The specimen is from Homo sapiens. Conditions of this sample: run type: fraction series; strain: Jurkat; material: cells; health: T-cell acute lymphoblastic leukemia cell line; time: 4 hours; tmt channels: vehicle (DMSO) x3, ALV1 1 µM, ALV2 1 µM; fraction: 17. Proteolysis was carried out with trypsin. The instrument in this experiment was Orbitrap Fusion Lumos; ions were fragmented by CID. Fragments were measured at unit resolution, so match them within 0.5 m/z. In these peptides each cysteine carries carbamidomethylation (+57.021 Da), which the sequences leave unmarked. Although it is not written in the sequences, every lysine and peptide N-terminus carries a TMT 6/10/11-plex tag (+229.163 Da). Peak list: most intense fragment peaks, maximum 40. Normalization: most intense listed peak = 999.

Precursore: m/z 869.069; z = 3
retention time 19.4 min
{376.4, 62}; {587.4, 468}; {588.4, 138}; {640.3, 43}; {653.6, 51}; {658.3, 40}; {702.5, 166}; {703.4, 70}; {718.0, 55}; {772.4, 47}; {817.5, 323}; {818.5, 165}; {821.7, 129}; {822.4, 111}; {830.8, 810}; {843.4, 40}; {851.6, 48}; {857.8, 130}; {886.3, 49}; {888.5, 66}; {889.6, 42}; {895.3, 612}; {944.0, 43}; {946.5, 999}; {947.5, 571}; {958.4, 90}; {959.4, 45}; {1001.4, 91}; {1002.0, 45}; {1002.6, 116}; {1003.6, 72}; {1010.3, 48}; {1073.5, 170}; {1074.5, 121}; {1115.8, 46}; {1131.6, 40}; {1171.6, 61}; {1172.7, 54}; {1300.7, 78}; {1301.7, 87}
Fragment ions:
376.4  y1
587.4  y3
588.4  y3 isotope
653.6  y10++
702.5  y4
703.4  y4 isotope
718.0  y11++
817.5  y5 or b5
821.7  y14-H2O++
830.8  y14++
888.5  y6
889.6  y6 isotope
895.3  y15++ or b15++
946.5  b6
947.5  b6 isotope
1001.4  b17-H2O++ or b17-NH3++
1002.6  y7
1003.6  y7 isotope
1115.8  b19++
1171.6  b9
1172.7  b9 isotope
1300.7  b10
ID: NEENTEPGAESSENADDPNK
Confidence: confident
Explained intensity: 79%
Bonds covered: 8 of 19
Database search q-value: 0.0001
Protein: Matrin-3 (MATR3, P43243)
Neutral mass: 2604.185 Da